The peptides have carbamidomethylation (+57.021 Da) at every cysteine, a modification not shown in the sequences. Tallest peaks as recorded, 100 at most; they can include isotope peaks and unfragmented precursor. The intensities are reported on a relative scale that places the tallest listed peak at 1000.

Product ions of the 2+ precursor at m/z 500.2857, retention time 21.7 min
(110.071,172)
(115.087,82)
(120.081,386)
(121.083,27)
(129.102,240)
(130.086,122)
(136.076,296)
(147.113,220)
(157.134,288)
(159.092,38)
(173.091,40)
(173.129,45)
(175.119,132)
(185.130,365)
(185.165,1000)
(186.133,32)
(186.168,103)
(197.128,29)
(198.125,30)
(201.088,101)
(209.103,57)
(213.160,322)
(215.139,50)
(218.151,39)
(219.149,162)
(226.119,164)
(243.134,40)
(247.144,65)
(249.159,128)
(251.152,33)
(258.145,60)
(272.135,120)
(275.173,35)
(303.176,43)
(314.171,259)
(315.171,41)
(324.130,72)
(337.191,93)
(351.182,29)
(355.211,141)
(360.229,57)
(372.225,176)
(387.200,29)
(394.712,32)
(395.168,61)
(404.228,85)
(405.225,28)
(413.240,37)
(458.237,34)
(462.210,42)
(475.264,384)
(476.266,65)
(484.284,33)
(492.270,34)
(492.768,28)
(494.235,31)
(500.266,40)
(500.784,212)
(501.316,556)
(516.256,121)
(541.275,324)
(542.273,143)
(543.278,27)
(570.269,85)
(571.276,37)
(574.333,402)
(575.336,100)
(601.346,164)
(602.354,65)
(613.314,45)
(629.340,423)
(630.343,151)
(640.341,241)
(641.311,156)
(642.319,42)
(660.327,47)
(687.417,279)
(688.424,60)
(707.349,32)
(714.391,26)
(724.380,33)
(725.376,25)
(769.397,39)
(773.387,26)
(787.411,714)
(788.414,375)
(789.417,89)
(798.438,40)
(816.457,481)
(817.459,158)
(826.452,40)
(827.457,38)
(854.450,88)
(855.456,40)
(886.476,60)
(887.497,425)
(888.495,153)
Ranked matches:
- LVFVGEHAK - 99%
Formula: C47H74N12O12 | Precursor mass error: +1.9 ppm | Matched intensity: 37% | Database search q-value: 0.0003 | Neutral mass: 998.557 Da | Termini: one end was not made by the enzyme
Assigned peaks:
110.071 imm(H)
120.081 imm(F)
121.083 imm(F) M+1
129.102 y1-H2O
130.086 y1-NH3
147.113 y1
185.165 a2
186.168 a2 M+1
213.160 b2
218.151 y2
324.130 int GEH
355.211 y3
360.229 b3
395.168 int GEHA
541.275 y5
542.273 y5 M+1
543.278 y5 M+2
640.341 y6
769.397 y7-H2O
787.411 y7
788.414 y7 M+1
789.417 y7 M+2
886.476 y8

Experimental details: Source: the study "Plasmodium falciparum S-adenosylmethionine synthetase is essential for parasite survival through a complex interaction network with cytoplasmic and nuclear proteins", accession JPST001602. Conditions of this sample: organism: Plasmodium falciparum; strain: NF54; extract: streptavidin pull-down of biotinylated proteins; method: nanoLC-MS/MS Orbitrap Exploris 480 DDA positive mode. Digestion: trypsin. MS2 fragmentation method: HCD.